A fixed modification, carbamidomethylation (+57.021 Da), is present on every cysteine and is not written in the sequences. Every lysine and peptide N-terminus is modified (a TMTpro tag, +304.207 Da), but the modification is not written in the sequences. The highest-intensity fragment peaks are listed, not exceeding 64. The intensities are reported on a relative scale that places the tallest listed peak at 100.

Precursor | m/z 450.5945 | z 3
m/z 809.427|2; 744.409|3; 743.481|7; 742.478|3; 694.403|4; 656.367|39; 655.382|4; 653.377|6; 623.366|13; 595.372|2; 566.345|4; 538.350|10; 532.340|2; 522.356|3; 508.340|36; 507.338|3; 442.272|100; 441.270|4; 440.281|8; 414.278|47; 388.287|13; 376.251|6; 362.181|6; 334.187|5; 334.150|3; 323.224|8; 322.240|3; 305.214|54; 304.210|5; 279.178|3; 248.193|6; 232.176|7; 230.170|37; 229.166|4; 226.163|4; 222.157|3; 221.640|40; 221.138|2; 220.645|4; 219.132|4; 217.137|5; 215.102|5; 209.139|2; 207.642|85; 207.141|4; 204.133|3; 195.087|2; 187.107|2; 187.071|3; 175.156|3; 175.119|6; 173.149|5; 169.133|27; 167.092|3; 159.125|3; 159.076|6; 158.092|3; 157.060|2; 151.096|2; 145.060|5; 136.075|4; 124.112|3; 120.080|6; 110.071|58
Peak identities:
442.272: b1+
110.071: Imm-H
305.214: intact tag
414.278: a1+
221.640: b1++
656.367: b3+
508.340: y2+
623.366: y3+
159.076: internal-DA-CO
215.102: internal-VD
694.403: y4+
226.163: y1++
187.071: internal-DA
187.107: internal-VD-CO
809.427: y5+
Best candidate: HVDAN(+0.98)GK
Certainty: 99%
Molecular formula: C46[13C]14H98N12[15N]4O18; Monoisotopic mass: 1348.7596 Da; Share of listed intensity explained: 54%; Bond coverage: 6 of 6; Organism: Mus musculus; Measured neutral mass: 1348.762 Da

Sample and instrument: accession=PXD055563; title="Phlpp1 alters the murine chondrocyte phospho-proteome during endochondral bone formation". Sample origin: Mus musculus. Sample details: material: chondrocytes; extract: total protein (unenriched); fraction: 10. The digestion used trypsin. For these measurements the instrument was Orbitrap Fusion Lumos.